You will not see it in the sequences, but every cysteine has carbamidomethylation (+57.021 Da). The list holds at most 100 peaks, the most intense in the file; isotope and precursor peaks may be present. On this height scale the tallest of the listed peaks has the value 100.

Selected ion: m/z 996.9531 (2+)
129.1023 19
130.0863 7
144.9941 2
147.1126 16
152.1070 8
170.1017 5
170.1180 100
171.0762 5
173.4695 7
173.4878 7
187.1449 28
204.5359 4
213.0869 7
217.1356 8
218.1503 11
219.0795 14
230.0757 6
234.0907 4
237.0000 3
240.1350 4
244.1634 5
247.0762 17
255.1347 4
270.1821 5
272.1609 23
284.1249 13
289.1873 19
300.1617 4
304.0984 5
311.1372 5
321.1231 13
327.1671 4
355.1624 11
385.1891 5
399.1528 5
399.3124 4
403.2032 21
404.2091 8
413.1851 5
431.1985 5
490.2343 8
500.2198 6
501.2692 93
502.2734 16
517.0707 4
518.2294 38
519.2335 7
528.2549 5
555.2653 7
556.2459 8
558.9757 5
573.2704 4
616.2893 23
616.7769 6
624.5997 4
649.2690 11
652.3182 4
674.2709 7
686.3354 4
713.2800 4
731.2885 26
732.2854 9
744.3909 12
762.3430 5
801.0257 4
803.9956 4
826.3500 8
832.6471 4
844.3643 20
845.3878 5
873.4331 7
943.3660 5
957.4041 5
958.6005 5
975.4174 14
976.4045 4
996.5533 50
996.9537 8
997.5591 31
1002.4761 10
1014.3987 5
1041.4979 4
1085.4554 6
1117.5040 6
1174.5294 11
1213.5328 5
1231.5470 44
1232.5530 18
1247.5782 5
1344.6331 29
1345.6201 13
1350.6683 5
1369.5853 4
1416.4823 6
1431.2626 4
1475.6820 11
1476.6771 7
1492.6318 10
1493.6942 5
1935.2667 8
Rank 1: DMGK(+86.04)MLGGDEEKDPDAAK, 90%
Formula: C81H133N21O33S2 | Monoisotopic mass: 1991.8816 Da | Error: +5.0 ppm | Matched intensity: 50% | Taxon: Mus musculus | Observed mass: 1991.892 Da
Peak annotations: 501.2692 [y5], 1231.5470 [y12], 518.2294 [b4], 1344.6331 [y13], 272.1609 [y3-NH3], 616.2893 [y6], 403.2032 [int MGK(+86.04)], 289.1873 [y3], 129.1023 [y1-H2O], 1232.5530 [y12+i], 247.0762 [b2], 147.1126 [y1], 502.2734 [y5+i], 219.0795 [a2], 284.1249 [int PDA], 744.3909 [y7], 1475.6820 [y14], 1174.5294 [y11], 355.1624 [int PDAA], 649.2690 [b5], 218.1503 [y2], 1002.4761 [y9], 1492.6318 [b13], 404.2091 [int MGK(+86.04)+i], 490.2343 [a4], 996.9537 [p(2+)], 519.2335 [b4+i], 130.0863 [y1-NH3], 213.0869 [int DP], 873.4331 [y8], 1476.6771 [y14+i], 500.2198 [b4-H2O], 230.0757 [int GGD], 1117.5040 [y10], 1213.5328 [y12-H2O], 399.1528 [int DPDA], 304.0984 [b3]

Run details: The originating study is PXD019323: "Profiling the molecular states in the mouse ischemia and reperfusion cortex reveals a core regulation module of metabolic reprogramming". Derived from Mus musculus. Protease: trypsin. Instrument = Q Exactive Plus; fragmentation = HCD.